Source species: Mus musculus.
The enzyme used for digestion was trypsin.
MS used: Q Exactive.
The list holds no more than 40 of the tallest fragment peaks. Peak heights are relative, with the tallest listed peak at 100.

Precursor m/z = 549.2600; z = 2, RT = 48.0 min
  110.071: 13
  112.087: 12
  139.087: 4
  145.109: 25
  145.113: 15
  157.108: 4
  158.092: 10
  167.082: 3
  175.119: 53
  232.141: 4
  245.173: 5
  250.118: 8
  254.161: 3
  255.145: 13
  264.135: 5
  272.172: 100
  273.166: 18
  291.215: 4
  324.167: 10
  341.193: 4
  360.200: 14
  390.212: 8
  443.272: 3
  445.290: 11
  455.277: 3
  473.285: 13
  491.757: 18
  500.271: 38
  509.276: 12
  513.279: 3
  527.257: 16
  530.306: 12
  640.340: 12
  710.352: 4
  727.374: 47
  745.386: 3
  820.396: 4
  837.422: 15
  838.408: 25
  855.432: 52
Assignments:
ion	m/z
immonium R-17	112.087
cleaved tag	145.109
y1-18	157.108
y1-17	158.092
y1	175.119
a1	245.173
y2-18	254.161
y2-17	255.145
y5-98^2	264.135
y2	272.172
b1	273.166
y3-98	341.193
b2	360.200
a3	445.290
b3-18	455.277
b3	473.285
precursor-98^2	500.271
b4-17	513.279
y5-98	527.257
b4	530.306
y6-98	640.340
y7-98	727.374
Sequence: [iTRAQ4plex]-QSLGES[Phospho]PR (confidence 99%)
Elemental formula: C39[13C]3H73N13[15N]O18P
Share of listed intensity explained: 67%
Bond coverage: 6 of 7
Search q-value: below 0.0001
Protein match: Actin-binding LIM protein 1 (Ablim1, Q8K4G5)
Taxon: Mus musculus
Measured neutral mass: 1096.505 Da
Stretches of unproven order: E5-S6